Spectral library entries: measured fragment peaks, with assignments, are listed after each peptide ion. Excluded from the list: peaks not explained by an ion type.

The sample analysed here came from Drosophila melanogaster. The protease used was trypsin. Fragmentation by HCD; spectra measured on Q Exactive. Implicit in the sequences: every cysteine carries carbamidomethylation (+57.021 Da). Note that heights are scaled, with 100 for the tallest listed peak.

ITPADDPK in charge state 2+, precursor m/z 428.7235
101.108 3 imm K
129.102 26 y1-H2O
130.086 13 y1-NH3
147.113 31 y1
187.144 35 a2
215.138 10 b2
226.155 18 y2-H2O
244.165 100 y2
284.124 22 internal PAD
399.151 60 internal PADD
545.255 5 y5
642.311 16 y6
How sure: 0.98

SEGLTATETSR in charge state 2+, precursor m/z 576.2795
175.119 38 y1
189.087 100 a2
217.082 67 b2
274.103 73 b3
593.288 54 y5
664.323 40 y6
765.372 67 y7
935.480 60 y9
How sure: 0.99

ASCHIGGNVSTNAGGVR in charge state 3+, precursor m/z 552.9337
110.072 77 imm H
158.092 46 y1-NH3
175.119 100 y1
257.161 19 y2-NH3
271.140 77 internal GNV
388.231 51 y4
456.167 45 b4
459.266 70 y5
569.252 41 b5
573.312 49 y6
674.360 39 y7
761.392 33 y8
How sure: 0.99

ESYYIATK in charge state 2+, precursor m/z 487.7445
102.055 7 a1
129.102 29 y1-H2O
130.086 14 y1-NH3
136.076 100 imm Y
145.097 3 internal AT-CO
147.113 25 y1
173.092 3 internal AT
185.129 4 internal IA
189.088 4 a2
199.072 5 b2-H2O
230.150 5 y2-H2O
248.161 18 y2
249.160 10 internal YI-CO
277.153 5 internal YI
299.139 7 internal YY-CO
301.187 4 y3-H2O
319.198 19 y3
327.133 6 internal YY
348.192 3 internal YIA
432.283 8 y4
595.343 6 y5
How sure: 0.99